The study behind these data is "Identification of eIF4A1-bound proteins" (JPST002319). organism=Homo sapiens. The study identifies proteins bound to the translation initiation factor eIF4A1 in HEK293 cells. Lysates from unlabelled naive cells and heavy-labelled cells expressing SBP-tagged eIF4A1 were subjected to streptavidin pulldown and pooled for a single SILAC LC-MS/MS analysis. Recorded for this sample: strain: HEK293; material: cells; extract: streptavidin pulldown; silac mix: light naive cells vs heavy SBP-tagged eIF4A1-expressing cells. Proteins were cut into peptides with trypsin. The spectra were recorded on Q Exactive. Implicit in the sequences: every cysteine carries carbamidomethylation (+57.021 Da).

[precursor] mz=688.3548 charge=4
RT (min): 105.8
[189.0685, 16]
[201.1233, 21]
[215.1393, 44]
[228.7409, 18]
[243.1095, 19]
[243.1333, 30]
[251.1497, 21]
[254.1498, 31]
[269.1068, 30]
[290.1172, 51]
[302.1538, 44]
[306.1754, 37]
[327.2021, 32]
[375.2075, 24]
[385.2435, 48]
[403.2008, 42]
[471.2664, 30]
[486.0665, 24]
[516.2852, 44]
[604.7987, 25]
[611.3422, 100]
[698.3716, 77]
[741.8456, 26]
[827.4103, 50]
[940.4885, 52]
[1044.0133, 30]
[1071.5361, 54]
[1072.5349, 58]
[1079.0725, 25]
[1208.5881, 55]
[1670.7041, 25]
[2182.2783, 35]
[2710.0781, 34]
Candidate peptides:
  ITGMLLEIDNSELLHMLESPESLR[Label:13C(6)15N(4)] (prob. 0.90)
Modifications: a heavy SILAC label on R24
Formula: C112[13C]6H198N26[15N]4O40S2
Backbone bonds with an ion: 10 of 23
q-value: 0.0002
Fragment ions: 385.2435 -> y3; 611.3422 -> y5; 306.1754 -> y5++; 698.3716 -> y6; 827.4103 -> y7; 940.4885 -> y8; 1071.5361 -> y9; 1208.5881 -> y10; 604.7987 -> y10++; 215.1393 -> b2; 403.2008 -> b4; 516.2852 -> b5; 254.1498 -> b3-H2O; 375.2075 -> a4; 189.0685 -> internal-GM; 201.1233 -> internal-SL; 243.1333 -> internal-LE; 251.1497 -> internal-LH; 269.1068 -> internal-HM; 290.1172 -> internal-TGM; 302.1538 -> internal-GML; 1072.5349 -> y9 13C